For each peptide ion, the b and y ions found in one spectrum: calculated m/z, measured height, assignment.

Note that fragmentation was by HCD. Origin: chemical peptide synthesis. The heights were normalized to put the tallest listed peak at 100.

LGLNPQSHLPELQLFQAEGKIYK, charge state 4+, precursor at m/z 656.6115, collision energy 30
147.113 = 29 y1;
171.113 = 55 b2;
284.197 = 24 b3;
310.176 = 27 y2;
398.240 = 29 b4;
404.732 = 6 y7(2+);
423.260 = 8 y3;
424.225 = 8 b8(2+);
468.761 = 12 y8(2+);
542.295 = 29 y9(2+);
593.814 = 33 b11(2+);
598.837 = 22 y10(2+);
608.377 = 24 y5;
623.351 = 14 b6;
638.688 = 6 y16(3+);
650.356 = 22 b12(2+);
662.867 = 8 y11(2+);
710.383 = 9 b7;
710.385 = 9 y18(3+);
714.386 = 43 b13(2+);
719.409 = 20 y12(2+);
737.419 = 42 y6;
742.735 = 100 y19(3+);
770.928 = 12 b14(2+);
780.750 = 34 y20(3+);
808.456 = 70 y7;
818.444 = 15 y21(3+);
832.456 = 60 y14(2+);
837.452 = 55 y22(3+);
847.442 = 24 b8;
888.998 = 7 y15(2+);
936.515 = 50 y8;
957.528 = 13 y16(2+);
960.526 = 13 b9;
1001.044 = 16 y17(2+);
1083.583 = 43 y9;
1113.599 = 18 y19(2+);
1186.621 = 7 b11;
1196.667 = 20 y10;
1324.726 = 7 y11

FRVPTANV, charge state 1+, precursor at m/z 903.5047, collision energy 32
232.129 = 6 y2;
303.166 = 3 y3;
304.177 = 49 b2;
403.245 = 31 b3;
501.267 = 100 y5;
600.335 = 23 y6;
601.346 = 3 b5;
672.383 = 8 b6;
756.436 = 3 y7;
786.426 = 21 b7

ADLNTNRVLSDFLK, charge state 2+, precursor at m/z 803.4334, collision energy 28
147.113 = 27 y1;
260.197 = 20 y2;
300.155 = 2 b3;
407.265 = 28 y3;
414.198 = 2 b4;
499.275 = 3 b9(2+);
515.246 = 2 b5;
522.292 = 4 y4;
600.304 = 15 b11(2+);
609.324 = 11 y5;
653.859 = 3 y11(2+);
673.839 = 6 b12(2+);
710.401 = 100 y12(2+);
722.408 = 5 y6;
730.381 = 3 b13(2+);
767.915 = 4 y13(2+);
785.390 = 6 b7;
821.477 = 2 y7;
884.458 = 6 b8;
977.578 = 2 y8;
997.543 = 13 b9;
1084.575 = 5 b10;
1091.621 = 1 y9;
1192.668 = 3 y10;
1199.601 = 45 b11;
1306.711 = 3 y11;
1346.670 = 25 b12;
1459.754 = 27 b13

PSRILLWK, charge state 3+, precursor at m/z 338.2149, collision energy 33
147.113 = 100 y1;
171.100 = 17 b3(2+);
185.092 = 12 b2;
227.642 = 9 b4(2+);
280.184 = 8 y4(2+);
284.184 = 20 b5(2+);
333.192 = 55 y2;
341.193 = 67 b3;
446.276 = 14 y3;
454.277 = 37 b4;
458.292 = 46 y7(2+);
559.360 = 5 y4;
567.361 = 73 b5;
672.444 = 3 y5;
680.445 = 36 b6

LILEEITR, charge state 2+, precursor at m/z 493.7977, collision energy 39
175.119 = 19 y1;
227.175 = 22 b2;
276.167 = 6 y2;
340.259 = 1 b3;
389.251 = 15 y3;
518.293 = 32 y4;
647.336 = 38 y5;
760.420 = 100 y6;
873.504 = 10 y7

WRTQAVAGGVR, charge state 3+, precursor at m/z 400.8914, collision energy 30
175.119 = 14 y1;
194.619 = 1 y4(2+);
222.621 = 1 b3(2+);
230.137 = 2 y5(2+);
274.187 = 2 y2;
286.651 = 5 b4(2+);
322.169 = 5 b5(2+);
331.209 = 8 y3;
343.188 = 2 b2;
388.230 = 51 y4;
444.235 = 2 b3;
459.267 = 100 y5;
507.794 = 4 y10(2+);
558.336 = 13 y6;
572.294 = 20 b4;
629.373 = 3 y7;
643.331 = 59 b5;
742.399 = 8 b6

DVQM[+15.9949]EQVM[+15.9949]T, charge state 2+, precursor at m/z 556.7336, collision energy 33
120.066 = 69 y1;
215.103 = 56 b2;
267.101 = 100 y2;
343.161 = 44 b3;
366.169 = 24 y3;
490.197 = 34 b4;
494.228 = 8 y4;
619.239 = 47 b5;
747.298 = 58 b6;
846.366 = 47 b7

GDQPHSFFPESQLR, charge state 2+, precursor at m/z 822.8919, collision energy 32
173.056 = 8 b2;
175.119 = 12 y1;
288.203 = 3 y2;
301.114 = 16 b3;
398.167 = 7 b4;
416.262 = 2 y3;
503.294 = 20 y4;
507.227 = 13 b9(2+);
535.226 = 16 b5;
622.258 = 12 b6;
624.312 = 30 y10(2+);
632.336 = 3 y5;
672.838 = 53 y11(2+);
729.389 = 87 y6;
736.868 = 5 y12(2+);
769.326 = 10 b7;
876.457 = 56 y7;
916.395 = 16 b8;
1023.526 = 55 y8;
1110.558 = 100 y9;
1142.490 = 2 b10;
1247.617 = 28 y10;
1344.670 = 21 y11;
1470.665 = 1 b13

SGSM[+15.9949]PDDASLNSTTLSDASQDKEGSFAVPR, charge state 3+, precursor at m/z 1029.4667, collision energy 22
232.093 = 4 b3;
272.172 = 8 y2;
379.128 = 44 b4;
495.772 = 3 y9(2+);
591.208 = 3 b6;
696.349 = 4 y13(2+);
706.235 = 5 b7;
777.272 = 8 b8;
797.379 = 6 y15(2+);
853.921 = 4 y16(2+);
954.969 = 3 y18(2+);
977.388 = 2 b10;
998.485 = 9 y19(2+);
1055.506 = 15 y20(2+);
1112.048 = 10 y21(2+);
1155.564 = 27 y22(2+);
1191.083 = 17 y23(2+);
1248.596 = 8 y24(2+);
1306.109 = 4 y25(2+);
1354.636 = 100 y26(2+)

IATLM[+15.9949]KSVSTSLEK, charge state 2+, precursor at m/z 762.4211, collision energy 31
147.113 = 82 y1;
185.128 = 63 b2;
276.155 = 16 y2;
286.176 = 73 b3;
563.295 = 24 y10(2+);
619.837 = 49 y11(2+);
664.351 = 25 y6;
670.361 = 100 y12(2+);
705.879 = 53 y13(2+);
763.420 = 53 y7;
850.452 = 100 y8;
978.547 = 88 y9;
1125.582 = 26 y10

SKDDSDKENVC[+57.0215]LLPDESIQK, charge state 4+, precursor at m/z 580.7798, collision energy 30
147.113 = 7 y1;
216.134 = 5 b2;
275.171 = 4 y2;
331.161 = 1 b3;
388.255 = 2 y3;
408.709 = 47 y7(2+);
446.188 = 1 b4;
465.251 = 2 y8(2+);
475.287 = 4 y4;
510.217 = 10 b9(2+);
533.220 = 1 b5;
559.752 = 22 b10(2+);
604.330 = 11 y5;
639.767 = 32 b11(2+);
648.247 = 5 b6;
696.309 = 37 b12(2+);
702.328 = 1 y18(3+);
719.357 = 12 y6;
752.851 = 3 b13(2+);
816.410 = 100 y7;
923.412 = 2 b16(2+);
1118.496 = 3 b10;
1278.527 = 1 b11

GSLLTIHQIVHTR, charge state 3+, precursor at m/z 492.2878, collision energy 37
145.061 = 12 b2;
175.119 = 22 y1;
207.116 = 6 y3(2+);
258.145 = 11 b3;
276.167 = 15 y2;
377.222 = 4 y6(2+);
413.226 = 29 y3;
445.751 = 100 y7(2+);
502.293 = 13 y8(2+);
512.294 = 40 y4;
552.817 = 24 y9(2+);
600.348 = 8 b11(2+);
609.359 = 24 y10(2+);
625.378 = 64 y5;
665.901 = 4 y11(2+);
753.437 = 88 y6;
850.478 = 2 b8;
890.495 = 50 y7;
1003.580 = 6 y8;
1104.627 = 3 y9

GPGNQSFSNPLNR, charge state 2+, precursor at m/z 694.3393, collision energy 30
155.081 = 63 b2;
175.119 = 40 y1;
212.103 = 27 b3;
289.162 = 27 y2;
326.146 = 53 b4;
454.204 = 16 b5;
499.299 = 96 y4;
613.342 = 27 y5;
665.829 = 13 y12(2+);
700.374 = 71 y6;
847.442 = 51 y7;
934.474 = 100 y8;
1062.533 = 31 y9